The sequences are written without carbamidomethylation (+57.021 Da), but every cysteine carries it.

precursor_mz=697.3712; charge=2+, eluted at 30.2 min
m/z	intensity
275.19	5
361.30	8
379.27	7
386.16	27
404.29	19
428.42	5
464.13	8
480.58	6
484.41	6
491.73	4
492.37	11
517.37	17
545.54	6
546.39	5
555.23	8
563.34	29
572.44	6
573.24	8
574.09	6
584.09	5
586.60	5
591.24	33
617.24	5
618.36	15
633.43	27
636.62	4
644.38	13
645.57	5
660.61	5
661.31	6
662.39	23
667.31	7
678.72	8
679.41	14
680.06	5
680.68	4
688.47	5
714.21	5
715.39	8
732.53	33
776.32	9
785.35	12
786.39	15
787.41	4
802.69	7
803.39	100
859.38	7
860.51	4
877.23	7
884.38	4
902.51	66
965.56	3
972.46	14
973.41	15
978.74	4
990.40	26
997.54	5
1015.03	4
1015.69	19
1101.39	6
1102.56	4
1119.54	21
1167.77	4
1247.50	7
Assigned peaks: 275.19: y2 | 404.29: y3 | 517.37: y4 | 618.36: y5 | 732.53: y6 | 803.39: y7 | 902.51: y8 | 1015.69: y9 | 572.44: y10^2+ | 379.27: b3 | 492.37: b4 | 591.24: b5 | 662.39: b6 | 776.32: b7 | 990.40: b9 | 1119.54: b10 | 1247.50: b11 | 386.16: y3-H2O | 715.39: y6-NH3 | 785.35: y7-H2O | 786.39: y7-NH3 | 884.38: y8-H2O | 997.54: y9-H2O | 361.30: b3-H2O | 573.24: b5-H2O | 644.38: b6-H2O | 859.38: b8-H2O | 972.46: b9-H2O | 973.41: b9-NH3 | 464.13: a4 | 563.34: a5 | 688.47: prec-H2O^2+ | 645.57: b6-H2O 13C | 787.41: y7-NH3 13C
Possible identities:
* YSQLVANTLEQK (prob. 0.99)
Mods: none | Calculated monoisotopic mass: 1392.7249 Da | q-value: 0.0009 | Neutral mass: 1392.728 Da | Order not shown by the fragments: Y1-S2

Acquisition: Cells harvested by centrifugation; 100 µg total protein digested per sample; peptides separated into eight fractions, each analysed by LC-MS/MS on LTQ Orbitrap Elite. Sample conditions: organism: Thraustochytrium sp; strain: ATCC 26185; material: cells; treatment: NaCl 0 g/L. Digest: trypsin. Frag. method: CID. Fragment tolerance: 0.5 m/z.